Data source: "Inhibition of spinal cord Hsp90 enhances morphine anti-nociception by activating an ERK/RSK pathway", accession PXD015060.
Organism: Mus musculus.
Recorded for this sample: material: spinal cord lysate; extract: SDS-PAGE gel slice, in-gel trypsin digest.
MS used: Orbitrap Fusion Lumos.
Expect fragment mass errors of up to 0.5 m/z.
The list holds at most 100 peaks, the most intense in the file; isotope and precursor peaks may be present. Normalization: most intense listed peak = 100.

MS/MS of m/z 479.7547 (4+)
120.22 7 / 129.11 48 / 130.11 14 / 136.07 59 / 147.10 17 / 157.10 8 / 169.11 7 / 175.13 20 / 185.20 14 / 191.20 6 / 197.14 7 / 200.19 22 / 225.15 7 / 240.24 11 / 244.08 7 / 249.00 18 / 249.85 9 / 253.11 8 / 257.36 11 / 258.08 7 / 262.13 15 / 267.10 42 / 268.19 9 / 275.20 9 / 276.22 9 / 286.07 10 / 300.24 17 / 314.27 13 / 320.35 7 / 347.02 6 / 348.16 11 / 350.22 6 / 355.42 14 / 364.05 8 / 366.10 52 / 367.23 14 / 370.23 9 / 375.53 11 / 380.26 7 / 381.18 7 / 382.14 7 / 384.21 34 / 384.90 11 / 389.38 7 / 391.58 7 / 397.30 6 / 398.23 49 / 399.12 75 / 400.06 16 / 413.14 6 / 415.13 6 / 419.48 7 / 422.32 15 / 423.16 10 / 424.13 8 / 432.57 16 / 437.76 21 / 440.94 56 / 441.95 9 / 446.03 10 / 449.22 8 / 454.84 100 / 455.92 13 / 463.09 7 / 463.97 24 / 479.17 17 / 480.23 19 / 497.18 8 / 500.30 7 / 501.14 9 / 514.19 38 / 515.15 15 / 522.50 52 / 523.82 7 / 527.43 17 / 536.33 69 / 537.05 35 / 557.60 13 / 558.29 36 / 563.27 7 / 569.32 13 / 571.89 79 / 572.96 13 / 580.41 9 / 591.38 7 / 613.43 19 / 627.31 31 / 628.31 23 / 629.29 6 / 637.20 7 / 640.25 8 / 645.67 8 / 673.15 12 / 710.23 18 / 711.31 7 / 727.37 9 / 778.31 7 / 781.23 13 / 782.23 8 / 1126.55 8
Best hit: RGRQTPVLYAM[Oxidation]LDHSR, secure, 99%
Modifications: oxidation on M11
Elemental formula: C81H134N28O24S
Monoisotopic mass: 1914.9846 Da
Precursor error: +2.6 ppm
Share of listed intensity explained: 44%
Protein's organism: Mus musculus
Precursor neutral mass: 1914.990 Da
Labelled peaks: {"175.13": "y1", "262.13": "y2", "399.12": "y3", "200.19": "y3²⁺", "514.19": "y4", "627.31": "y5", "314.27": "y5²⁺", "710.23": "y12²⁺", "370.23": "b3", "300.24": "b5²⁺", "398.23": "b7²⁺", "454.84": "b8²⁺", "536.33": "b9²⁺", "571.89": "b10²⁺", "645.67": "b11²⁺", "157.10": "y1-H2O", "244.08": "y2-H2O", "381.18": "y3-H2O", "382.14": "y3-NH3", "497.18": "y4-NH3", "197.14": "b2-NH3", "778.31": "b7-NH3", "527.43": "b9-H2O²⁺", "129.11": "a1", "136.07": "imm. Y", "400.06": "y3 13C", "515.15": "y4 13C"}